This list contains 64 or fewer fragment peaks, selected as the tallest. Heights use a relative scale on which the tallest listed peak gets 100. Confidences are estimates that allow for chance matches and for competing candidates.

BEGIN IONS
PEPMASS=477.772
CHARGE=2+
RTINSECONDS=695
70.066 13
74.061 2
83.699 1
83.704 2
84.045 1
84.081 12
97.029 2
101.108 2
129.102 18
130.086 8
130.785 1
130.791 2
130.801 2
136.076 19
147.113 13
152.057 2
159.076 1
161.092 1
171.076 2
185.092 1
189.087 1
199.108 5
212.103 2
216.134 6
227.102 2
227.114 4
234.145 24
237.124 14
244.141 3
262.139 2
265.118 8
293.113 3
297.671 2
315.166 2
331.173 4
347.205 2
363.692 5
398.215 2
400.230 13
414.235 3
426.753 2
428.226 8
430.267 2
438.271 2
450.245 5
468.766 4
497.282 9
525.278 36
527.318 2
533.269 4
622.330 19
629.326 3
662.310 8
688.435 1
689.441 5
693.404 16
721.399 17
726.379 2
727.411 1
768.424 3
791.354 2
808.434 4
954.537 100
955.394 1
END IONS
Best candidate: SRSPPPVSK
Conf.: 99%
Monoisotopic mass: 953.5294 Da
Explained intensity: 72%
Cleavages seen: 7 of 8
Organism: Homo sapiens
Observed mass: 953.529 Da
Order not shown by the fragments: S1-R2
Peak labels: 147.11 = y1, 234.15 = y2, 430.27 = y4, 527.32 = y5, 244.14 = b2, 331.17 = b3, 428.23 = b4, 525.28 = b5, 622.33 = b6, 721.40 = b7, 808.43 = b8, 129.10 = y1-H2O, 130.09 = y1-NH3, 216.13 = y2-H2O, 227.11 = b2-NH3, 400.23 = a4, 497.28 = a5, 693.40 = a7, 468.77 = precursor-H2O++, 954.54 = precursor, 70.07 = imm. P, 84.08 = imm. K-NH3, 101.11 = imm. K

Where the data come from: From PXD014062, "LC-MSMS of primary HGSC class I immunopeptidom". The sample is from Homo sapiens. Tumor homogenized in CHAPS lysis buffer; MHC class I peptides immunoprecipitated with W6/32 antibody beads, dried; nano-LC C18 56-min gradient on Q Exactive HF, data-dependent top-20 MS/MS. Recorded for this sample: material: ovarian tumor tissue; clinical group: high-grade serous ovarian carcinoma; extract: MHC class I immunoprecipitated peptides (W6/32). Measurement was carried out with no protease digestion. The peptides were measured on Q Exactive HF.